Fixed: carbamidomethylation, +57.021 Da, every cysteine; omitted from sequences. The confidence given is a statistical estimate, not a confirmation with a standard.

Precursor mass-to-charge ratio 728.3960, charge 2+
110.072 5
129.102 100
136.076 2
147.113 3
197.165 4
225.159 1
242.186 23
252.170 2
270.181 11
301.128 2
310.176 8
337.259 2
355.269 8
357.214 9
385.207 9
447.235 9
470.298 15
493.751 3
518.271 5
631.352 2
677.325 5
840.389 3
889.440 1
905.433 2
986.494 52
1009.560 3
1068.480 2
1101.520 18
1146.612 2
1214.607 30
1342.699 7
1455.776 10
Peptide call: IKLDPEELAHYK
Reliability: 99%
Next best: -
Monoisotopic mass: 1454.7769 Da
Error: +0.4 ppm
Intensity explained: 91%
Cleavages seen: 10 of 11
Protein: Multifunctional fusion protein (rpoA, A0A060HJ87)
Measured neutral mass: 1454.777 Da
Order taken from the database: none
Fragment ions:
  110.072 H immonium
  129.102 y1-H2O
  136.076 Y immonium
  147.113 y1
  225.159 b2-NH3
  242.186 b2
  301.128 HY internal
  310.176 y2
  337.259 b3-H2O
  355.269 b3
  357.214 KLD internal
  447.235 y3
  470.298 b4
  493.751 y8(2+)
  518.271 y4
  631.352 y5
  677.325 PEELAH internal
  889.440 y7
  986.494 y8
  1009.560 b9
  1101.520 y9
  1146.612 b10
  1214.607 y10
  1342.699 y11
  1455.776 precursor

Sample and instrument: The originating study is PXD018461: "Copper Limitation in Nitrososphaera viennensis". This one is from Nitrososphaera viennensis EN76. Sample details: strain: EN76; material: cells; treatment: copper limitation (TETA chelator); time: 13 days; extract: TRIzol protein extract. The peptides result from digestion with trypsin. The peptides were measured on Q Exactive Plus. Processing: isotope clusters collapsed and converted to charge 1; other peaks left as measured.